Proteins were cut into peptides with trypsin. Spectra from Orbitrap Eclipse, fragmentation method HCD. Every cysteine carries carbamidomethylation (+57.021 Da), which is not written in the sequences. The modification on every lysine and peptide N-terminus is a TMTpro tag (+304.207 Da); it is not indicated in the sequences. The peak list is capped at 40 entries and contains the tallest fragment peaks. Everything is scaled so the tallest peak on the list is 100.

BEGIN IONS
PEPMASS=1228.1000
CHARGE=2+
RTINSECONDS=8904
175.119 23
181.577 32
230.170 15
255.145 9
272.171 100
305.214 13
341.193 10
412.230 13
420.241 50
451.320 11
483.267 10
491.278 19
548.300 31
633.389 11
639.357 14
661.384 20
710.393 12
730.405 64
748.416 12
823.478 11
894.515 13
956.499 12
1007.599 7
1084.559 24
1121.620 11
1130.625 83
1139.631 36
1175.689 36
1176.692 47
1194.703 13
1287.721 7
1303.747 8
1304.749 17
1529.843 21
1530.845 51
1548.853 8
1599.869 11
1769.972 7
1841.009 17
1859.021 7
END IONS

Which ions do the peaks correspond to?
{"y1": 175.119, "y2": 272.171, "b1": 420.241, "b2": 491.278, "b3": 548.300, "b4": 661.384, "y2-17": 255.145, "y3-98": 341.193, "y4-98": 412.230, "y5-98": 483.267, "y7-98": 639.357, "y8-98": 710.393, "y9-98": 823.478, "y10-98": 894.515, "y11-98": 1007.599, "y13-98": 1175.689, "y14-98": 1303.747, "y16-98": 1529.843, "b5-98": 730.405, "b7-98": 956.499, "b8-98": 1084.559, "a4": 633.389, "whole tag": 305.214, "y13-98 isotope": 1176.692}

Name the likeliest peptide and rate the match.
1. DAGLS(ph)PEQPALALAGVAAS(ph)PR (confidence 99%)

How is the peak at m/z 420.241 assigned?
m/z 420.241 represents b1, namely the first residue (D), charge 1+.